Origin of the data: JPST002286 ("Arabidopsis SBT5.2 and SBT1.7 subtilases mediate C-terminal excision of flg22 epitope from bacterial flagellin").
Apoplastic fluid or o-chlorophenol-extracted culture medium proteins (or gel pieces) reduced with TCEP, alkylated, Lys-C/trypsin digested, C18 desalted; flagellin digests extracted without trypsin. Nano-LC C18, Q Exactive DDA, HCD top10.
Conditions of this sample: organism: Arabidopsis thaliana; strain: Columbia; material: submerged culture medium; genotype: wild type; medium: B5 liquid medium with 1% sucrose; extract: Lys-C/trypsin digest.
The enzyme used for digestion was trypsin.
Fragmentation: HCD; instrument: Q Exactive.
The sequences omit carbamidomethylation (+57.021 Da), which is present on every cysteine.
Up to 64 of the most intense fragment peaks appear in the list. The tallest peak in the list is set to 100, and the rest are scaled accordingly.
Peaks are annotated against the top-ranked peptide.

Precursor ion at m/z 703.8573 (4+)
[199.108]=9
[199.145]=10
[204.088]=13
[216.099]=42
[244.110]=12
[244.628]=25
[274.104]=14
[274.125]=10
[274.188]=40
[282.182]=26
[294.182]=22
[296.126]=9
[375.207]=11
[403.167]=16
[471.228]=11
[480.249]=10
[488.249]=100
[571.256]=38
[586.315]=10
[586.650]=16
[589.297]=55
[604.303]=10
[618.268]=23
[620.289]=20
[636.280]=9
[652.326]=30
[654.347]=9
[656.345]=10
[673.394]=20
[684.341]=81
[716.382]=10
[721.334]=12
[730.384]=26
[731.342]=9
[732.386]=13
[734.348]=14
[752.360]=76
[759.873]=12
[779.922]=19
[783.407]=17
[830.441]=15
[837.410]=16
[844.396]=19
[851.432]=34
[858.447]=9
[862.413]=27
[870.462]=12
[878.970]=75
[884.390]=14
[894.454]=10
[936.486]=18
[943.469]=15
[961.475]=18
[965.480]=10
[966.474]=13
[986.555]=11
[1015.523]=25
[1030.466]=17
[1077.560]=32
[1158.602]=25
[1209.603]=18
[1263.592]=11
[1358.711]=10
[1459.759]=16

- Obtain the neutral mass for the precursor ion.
  Neutral mass = 4 × (m/z − 1.00728) = 2811.400 Da.

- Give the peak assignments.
  684.34 = b6, 878.97 = y16 2+, 571.26 = b5, 730.38 = y6, 282.18 = int(PAL), 1015.52 = y19 2+, 1158.60 = y10, 294.18 = y2, 779.92 = y14 2+, 936.49 = y17 2+, 783.41 = b7, 586.65 = y16 3+ iso1, 403.17 = b3, 1459.76 = y13, 830.44 = y15 2+, 274.10 = int(SAD), 870.46 = y16-NH3 2+, 986.56 = y8, 586.32 = y16 3+, 274.13 = b2, 656.35 = a6, 1358.71 = y12, 858.45 = y7

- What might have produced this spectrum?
  #1 LCEPALVSADPTVTSLGDKQEAHVFK: 0.99

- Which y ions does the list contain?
  y2, y6, y7, y8, y10, y12, y13, y14, y15, y16, y17 and y19.

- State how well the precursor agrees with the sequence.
  m/z calculated: 703.8601. Resulting error: -4.0 ppm.